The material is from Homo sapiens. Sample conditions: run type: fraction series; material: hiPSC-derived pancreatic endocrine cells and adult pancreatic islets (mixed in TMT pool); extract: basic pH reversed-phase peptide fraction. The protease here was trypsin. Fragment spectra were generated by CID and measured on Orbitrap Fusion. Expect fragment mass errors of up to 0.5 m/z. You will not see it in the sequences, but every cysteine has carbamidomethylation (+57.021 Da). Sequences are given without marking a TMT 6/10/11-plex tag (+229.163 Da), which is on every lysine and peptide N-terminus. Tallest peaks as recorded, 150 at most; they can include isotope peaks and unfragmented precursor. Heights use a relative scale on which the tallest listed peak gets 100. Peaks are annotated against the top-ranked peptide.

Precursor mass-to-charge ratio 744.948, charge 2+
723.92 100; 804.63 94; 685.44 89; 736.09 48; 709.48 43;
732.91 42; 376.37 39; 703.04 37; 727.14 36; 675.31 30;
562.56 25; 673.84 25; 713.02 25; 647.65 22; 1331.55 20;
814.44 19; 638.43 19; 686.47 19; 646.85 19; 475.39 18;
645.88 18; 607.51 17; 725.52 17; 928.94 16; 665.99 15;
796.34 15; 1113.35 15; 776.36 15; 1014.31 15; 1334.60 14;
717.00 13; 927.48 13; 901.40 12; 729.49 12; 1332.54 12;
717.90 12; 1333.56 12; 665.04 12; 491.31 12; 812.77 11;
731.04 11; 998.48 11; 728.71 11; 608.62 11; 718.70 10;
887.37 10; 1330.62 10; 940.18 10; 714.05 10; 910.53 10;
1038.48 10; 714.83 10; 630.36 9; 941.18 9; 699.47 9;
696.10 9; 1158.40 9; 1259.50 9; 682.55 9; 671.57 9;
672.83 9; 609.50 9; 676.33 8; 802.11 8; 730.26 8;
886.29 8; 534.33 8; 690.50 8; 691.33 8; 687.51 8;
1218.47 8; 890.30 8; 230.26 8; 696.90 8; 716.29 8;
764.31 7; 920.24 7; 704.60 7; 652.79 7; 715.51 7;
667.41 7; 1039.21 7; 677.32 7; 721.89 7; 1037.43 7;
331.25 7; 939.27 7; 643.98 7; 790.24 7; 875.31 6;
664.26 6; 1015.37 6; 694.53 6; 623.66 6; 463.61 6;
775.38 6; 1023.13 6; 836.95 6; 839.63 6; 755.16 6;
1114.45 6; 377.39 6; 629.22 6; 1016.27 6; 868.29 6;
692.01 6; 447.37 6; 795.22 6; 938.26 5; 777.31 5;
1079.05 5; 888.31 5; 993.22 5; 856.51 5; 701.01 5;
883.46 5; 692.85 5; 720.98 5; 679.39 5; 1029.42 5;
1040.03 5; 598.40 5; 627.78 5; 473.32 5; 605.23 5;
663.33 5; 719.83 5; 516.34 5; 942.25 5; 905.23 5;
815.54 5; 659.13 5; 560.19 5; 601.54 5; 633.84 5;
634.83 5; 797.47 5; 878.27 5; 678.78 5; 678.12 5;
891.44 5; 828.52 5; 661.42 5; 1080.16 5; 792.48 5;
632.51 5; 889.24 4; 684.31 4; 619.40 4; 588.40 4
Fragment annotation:
y1 376.37
y2 475.39
y3 588.40
y4 685.44
y5 814.44
y6 927.48
b1 331.25
b2 491.31
b3 562.56
b4 675.31
b5 804.63
b6 901.40
b2-H2O 473.32
b6-H2O 883.46
a3 534.33
p-H2O²⁺ 736.09
y1 13C 377.39
b4 13C 676.33
y4 13C 686.47
y5 13C 815.54
Proposed peptides:
- TCALEPIVK - 99%
Molecular formula: C61[13C]8H119N13[15N]2O18S; Share of listed intensity explained: 26%; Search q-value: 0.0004; Protein: GATOR1 complex protein NPRL2 (NPRL2, Q8WTW4); Protein's organism: Homo sapiens; Neutral mass: 1487.881 Da; Residues the ladder does not order: none